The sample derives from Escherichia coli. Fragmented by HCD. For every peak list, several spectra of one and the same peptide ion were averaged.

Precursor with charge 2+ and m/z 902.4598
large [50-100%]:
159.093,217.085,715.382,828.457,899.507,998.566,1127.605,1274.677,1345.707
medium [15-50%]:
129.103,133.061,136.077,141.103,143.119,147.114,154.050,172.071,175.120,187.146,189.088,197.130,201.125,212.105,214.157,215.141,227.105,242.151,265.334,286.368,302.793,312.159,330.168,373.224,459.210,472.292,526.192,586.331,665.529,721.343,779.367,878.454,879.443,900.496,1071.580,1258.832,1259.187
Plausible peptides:
1) SELEAFEVALENVRPT (0.99)
Mods: none | Molecular formula: C79H126N20O28 | Backbone bonds with an ion: 12 of 15 | From protein: Small ribosomal subunit protein uS7 (rpsG, P02359) | Order not fixed by the main ion series: S1-E2, R14-T16
Assigned peaks: a(2) 189.088; b(2) 217.085; b(3)-H2O 312.159; b(3) 330.168; y(3) 373.224; b(4) 459.210; y(4) 472.292; y(5) 586.331; y(6) 715.382; y(7) 828.457; y(8) 899.507; y(8) 13C 900.496; y(9) 998.566; y(10) 1127.605; y(11) 1274.677; y(12) 1345.707